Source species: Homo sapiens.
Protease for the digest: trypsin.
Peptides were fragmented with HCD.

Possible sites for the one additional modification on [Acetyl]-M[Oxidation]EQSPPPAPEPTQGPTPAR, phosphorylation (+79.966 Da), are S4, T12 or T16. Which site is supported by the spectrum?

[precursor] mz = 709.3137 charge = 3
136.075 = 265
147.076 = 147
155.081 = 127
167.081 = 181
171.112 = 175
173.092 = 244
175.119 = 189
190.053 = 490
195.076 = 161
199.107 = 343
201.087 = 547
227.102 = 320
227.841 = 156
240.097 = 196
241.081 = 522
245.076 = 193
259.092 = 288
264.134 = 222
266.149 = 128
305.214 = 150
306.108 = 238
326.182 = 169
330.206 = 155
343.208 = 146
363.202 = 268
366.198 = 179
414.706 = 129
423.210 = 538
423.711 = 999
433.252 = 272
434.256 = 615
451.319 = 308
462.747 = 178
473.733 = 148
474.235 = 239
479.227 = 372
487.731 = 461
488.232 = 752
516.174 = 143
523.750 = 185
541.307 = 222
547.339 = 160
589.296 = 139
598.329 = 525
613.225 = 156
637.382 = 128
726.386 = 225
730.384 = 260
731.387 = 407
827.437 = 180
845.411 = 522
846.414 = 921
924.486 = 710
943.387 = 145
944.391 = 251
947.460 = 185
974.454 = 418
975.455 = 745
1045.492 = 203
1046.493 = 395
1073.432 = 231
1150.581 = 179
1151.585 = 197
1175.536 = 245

y8 at 827.437, y9 at 924.486 and y11 at 1150.581 can be explained by S4 but not by T12. Take y6 at 598.329, y7 at 726.386 and y9 at 924.486: this evidence fits S4 and not T16. Result: site S4, [Acetyl]-M[Oxidation]EQS[Phospho]PPPAPEPTQGPTPAR.

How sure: 99%
Annotated peaks:
y9: 924.486
y6: 598.329
b1: 190.053
y7: 726.386
y5: 541.307
y11 isotope: 1151.585
y1: 175.119
y8: 827.437
y11: 1150.581
y9++: 462.747
y3-NH3: 326.182
b5-H3PO4: 613.225
y3: 343.208
b4-H3PO4: 516.174